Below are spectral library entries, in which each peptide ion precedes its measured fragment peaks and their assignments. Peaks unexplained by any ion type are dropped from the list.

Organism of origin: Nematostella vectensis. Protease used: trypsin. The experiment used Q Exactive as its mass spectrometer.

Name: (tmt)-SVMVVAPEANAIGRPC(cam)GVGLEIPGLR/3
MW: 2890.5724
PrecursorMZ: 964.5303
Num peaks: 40
112.087 10 imm R-NH3
155.081 15 internal-PG
175.118 94 y1
227.102 18 internal-PE
230.169 100 intact tag
231.115 9 internal-VM
268.164 14 internal-VAP
289.206 19 a1
298.139 16 internal-APE
317.201 82 b1
330.183 8 internal-VMV
388.275 30 a2
412.181 12 internal-PEAN
416.269 68 b2
425.249 57 y4-NH3
442.276 49 y4
483.218 11 internal-PEANA
519.314 11 a3
547.309 93 b3
555.359 66 y5
618.382 15 a4
646.377 81 b4
745.445 76 b5
816.482 80 b6
854.507 11 y8
1010.596 7 y10
1042.577 8 b8
1267.677 37 y12
1288.190 10 y25(2+)
1298.692 13 b11
1463.771 10 y14-NH3
1624.897 15 b14
1849.999 26 y18
2076.093 31 y20
2147.130 28 y21
2246.200 27 y22
2337.216 21 b21
2345.267 18 y23
2450.304 7 b22
2476.310 19 y24
Certainty: very strong

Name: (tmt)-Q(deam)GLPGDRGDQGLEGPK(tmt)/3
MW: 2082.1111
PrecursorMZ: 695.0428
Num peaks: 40
101.070 5 imm Q
112.087 4 imm R-NH3
230.169 77 intact tag
237.167 8 y2(2+)
329.155 5 internal-GDR
331.216 13 a1
359.211 23 b1
376.274 20 y1
416.232 23 b2
473.326 29 y2
501.321 26 a3
529.315 66 b3
530.348 69 y3
598.254 4 internal-PGDRGD
641.379 9 y4-H2O
659.389 30 y4
772.473 7 y5
798.415 30 b6
829.493 16 y6
926.522 5 a7
937.490 4 b7-NH3
939.548 4 y7-H2O
940.526 11 y7-NH3
954.516 13 b7
957.552 20 y7
1109.537 6 b9-NH3
1126.563 100 b9
1254.623 7 b10
1268.676 5 y10-NH3
1285.699 51 y10
1294.615 16 b11-NH3
1311.643 7 b11
1396.734 10 a12
1424.724 6 b12
1525.771 12 a13
1537.772 6 y13-NH3
1553.766 39 b13
1610.786 15 b14
1667.887 5 y14
1724.904 36 y15
Certainty: very strong

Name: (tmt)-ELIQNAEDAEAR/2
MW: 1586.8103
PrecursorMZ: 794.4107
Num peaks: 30
102.055 9 imm E
112.087 8 imm R-NH3
158.092 19 y1-NH3
175.118 67 y1
201.086 6 internal-AE
229.129 22 y2-NH3
230.169 90 intact tag
246.155 100 y2
331.217 25 a1
359.211 84 b1
444.300 16 a2
446.234 92 y4
472.295 65 b2
557.384 7 a3
561.261 20 y5
585.378 52 b3
713.437 31 b4
761.336 9 y7
827.478 24 b5
875.381 17 y8
898.515 13 b6
985.429 8 y9-H2O
1003.440 24 y9
1027.557 13 b7
1116.524 28 y10
1125.551 7 b8-NH3
1142.585 43 b8
1213.621 11 b9
1229.607 33 y11
1342.663 22 b10
Certainty: very strong

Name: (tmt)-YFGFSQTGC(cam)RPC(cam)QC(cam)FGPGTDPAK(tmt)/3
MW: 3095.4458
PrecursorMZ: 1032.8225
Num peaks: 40
120.081 2 imm F
155.081 2 internal-GP
230.170 55 intact tag
365.238 9 a1
371.155 3 internal-PGTD
376.275 25 y1
386.148 2 internal-PC(cam)Q
393.233 20 b1
447.312 4 y2
512.306 3 a2
526.354 2 y3-H2O
540.300 9 b2
544.364 100 y3
597.323 5 b3
659.390 4 y4
716.393 3 a4
744.390 7 b4
817.460 2 y6
831.421 3 b5
914.513 6 y7
959.478 5 b6
971.531 6 y8
1060.527 3 b7
1117.548 2 b8
1241.560 3 y20-H2O(2+)
1416.650 4 b10-NH3
1433.676 4 b10
1663.757 2 y13
1978.852 2 b14
2097.933 4 a15
2125.909 3 b15
2182.946 4 b16
2337.011 2 b18
2353.055 2 y19
2500.128 2 y20
2536.072 4 b20-NH3
2553.088 34 b20
2557.140 3 y21
2704.218 7 y22
2721.167 2 b22
Certainty: very strong